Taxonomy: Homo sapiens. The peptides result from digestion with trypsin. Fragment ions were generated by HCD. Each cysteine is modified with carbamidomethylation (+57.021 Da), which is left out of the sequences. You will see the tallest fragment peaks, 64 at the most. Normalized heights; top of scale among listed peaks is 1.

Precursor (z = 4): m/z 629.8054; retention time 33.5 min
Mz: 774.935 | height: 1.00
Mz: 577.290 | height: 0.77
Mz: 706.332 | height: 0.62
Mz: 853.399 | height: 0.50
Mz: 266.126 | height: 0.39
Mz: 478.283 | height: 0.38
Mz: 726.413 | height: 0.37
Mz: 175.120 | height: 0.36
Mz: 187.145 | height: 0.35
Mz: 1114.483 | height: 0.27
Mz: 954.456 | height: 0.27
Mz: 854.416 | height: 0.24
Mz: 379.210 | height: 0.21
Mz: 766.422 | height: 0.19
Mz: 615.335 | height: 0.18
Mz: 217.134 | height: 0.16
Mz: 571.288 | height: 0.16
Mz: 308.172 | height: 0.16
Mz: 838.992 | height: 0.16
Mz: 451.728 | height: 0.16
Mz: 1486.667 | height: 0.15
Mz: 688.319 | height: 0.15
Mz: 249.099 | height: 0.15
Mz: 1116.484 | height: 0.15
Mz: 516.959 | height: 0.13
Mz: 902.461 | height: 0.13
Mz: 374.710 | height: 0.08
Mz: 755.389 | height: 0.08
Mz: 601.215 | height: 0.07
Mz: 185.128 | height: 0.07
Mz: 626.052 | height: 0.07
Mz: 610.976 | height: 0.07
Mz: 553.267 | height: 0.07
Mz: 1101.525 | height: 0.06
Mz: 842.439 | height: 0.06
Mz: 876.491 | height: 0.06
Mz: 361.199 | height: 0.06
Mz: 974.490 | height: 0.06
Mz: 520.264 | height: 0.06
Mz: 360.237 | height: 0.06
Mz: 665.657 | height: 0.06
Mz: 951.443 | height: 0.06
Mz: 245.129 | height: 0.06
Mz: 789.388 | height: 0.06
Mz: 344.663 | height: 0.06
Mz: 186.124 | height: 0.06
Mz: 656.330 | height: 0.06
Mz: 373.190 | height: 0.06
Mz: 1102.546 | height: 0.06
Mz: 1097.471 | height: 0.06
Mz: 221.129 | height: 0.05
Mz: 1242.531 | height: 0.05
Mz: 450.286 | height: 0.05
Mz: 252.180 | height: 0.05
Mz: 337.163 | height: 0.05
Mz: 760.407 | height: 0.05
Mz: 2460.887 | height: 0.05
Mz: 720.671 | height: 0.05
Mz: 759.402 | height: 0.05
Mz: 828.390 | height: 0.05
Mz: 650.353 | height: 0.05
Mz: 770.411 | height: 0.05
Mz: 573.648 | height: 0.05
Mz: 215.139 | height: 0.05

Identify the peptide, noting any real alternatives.
1) HQLVHTGEKPFQCTFEGCGKR (prob. 0.99)

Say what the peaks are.
| m/z | ion |
|---|---|
| 175.120 | y1 |
| 186.124 | internal-GK |
| 217.134 | internal-PF-CO |
| 245.129 | internal-PF |
| 249.099 | b2-NH3 |
| 266.126 | b2 |
| 308.172 | b5^2+ |
| 344.663 | y6-H2O^2+ |
| 360.237 | y3 |
| 361.199 | b3-H2O |
| 373.190 | internal-PFQ |
| 379.210 | b3 |
| 450.286 | a4 |
| 451.728 | b8^2+ |
| 478.283 | b4 |
| 520.264 | y4 |
| 577.290 | y5 |
| 615.335 | b5 |
| 688.319 | y6-H2O |
| 706.332 | y6 |
| 755.389 | b7-H2O |
| 853.399 | y7 |
| 902.461 | b8 |
| 951.443 | y16^2+ |
| 954.456 | y8 |
| 1097.471 | y9-NH3 |
| 1114.483 | y9 |
| 1242.531 | y10 |
| 1486.667 | y12 |

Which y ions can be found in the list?
y1, y3, y4, y5, y6, y7, y8, y9, y10, y12 and y16.

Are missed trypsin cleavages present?
1 skipped, after K20.

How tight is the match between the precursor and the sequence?
theoretical_mz=629.8035; error=+3.0 ppm.

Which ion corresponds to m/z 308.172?
You are looking at b5^2+ at m/z 308.172, which corresponds to the first 5 residues (HQLVH), charge 2+.